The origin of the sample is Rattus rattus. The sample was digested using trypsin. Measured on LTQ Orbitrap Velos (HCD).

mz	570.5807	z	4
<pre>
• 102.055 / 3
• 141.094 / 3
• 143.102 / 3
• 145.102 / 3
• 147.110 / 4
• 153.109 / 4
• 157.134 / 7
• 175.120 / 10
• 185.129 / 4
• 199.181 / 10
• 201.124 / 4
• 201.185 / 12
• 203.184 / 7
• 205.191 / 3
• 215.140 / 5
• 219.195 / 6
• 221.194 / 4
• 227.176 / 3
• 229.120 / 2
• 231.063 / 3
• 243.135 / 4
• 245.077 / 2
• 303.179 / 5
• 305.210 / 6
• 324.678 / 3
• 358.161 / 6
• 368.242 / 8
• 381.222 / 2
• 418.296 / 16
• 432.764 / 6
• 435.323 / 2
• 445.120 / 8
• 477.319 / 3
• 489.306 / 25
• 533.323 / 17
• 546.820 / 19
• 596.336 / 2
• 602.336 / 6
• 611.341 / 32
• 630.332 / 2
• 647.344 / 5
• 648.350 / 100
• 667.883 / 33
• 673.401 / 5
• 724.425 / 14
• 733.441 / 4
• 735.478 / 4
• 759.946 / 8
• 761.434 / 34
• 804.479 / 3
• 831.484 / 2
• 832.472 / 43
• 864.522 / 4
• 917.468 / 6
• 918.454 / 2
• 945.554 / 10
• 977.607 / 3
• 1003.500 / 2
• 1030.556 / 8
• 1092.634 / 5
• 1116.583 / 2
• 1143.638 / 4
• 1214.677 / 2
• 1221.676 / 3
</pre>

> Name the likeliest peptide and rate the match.
(+304.21)-LDDLALLEDLEK(+304.21)QR
Est. probability: 0.99

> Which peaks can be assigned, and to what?
  175.120 y1
  303.179 y2
  735.478 y3
  368.242 y3 2+
  864.522 y4
  432.764 y4 2+
  977.607 y5
  489.306 y5 2+
  1092.634 y6
  546.820 y6 2+
  1221.676 y7
  611.341 y7 2+
  667.883 y8 2+
  724.425 y9 2+
  759.946 y10 2+
  418.296 b1
  533.323 b2
  648.350 b3
  761.434 b4
  832.472 b5
  945.554 b6
  602.336 y7-H2O 2+
  733.441 a4
  804.479 a5
  157.134 int LA-CO
  185.129 int LA
  199.181 int LL-CO
  201.124 int DL-CO
  215.140 int LE-CO
  227.176 int LL
  229.120 int DL
  231.063 int DD
  243.135 int LE
  245.077 int ED
  358.161 int LED
  102.055 imm(E)
  305.210 cleaved tag

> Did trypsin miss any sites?
Missed cleavages: 1; C-terminal to K12.

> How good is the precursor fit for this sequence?
The calculated m/z equals 570.5821; accordingly, the error equals -2.5 ppm.

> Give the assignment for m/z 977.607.
For m/z 977.607, the assignment is y5: the last 5 residues (LEKQR), charge 1+.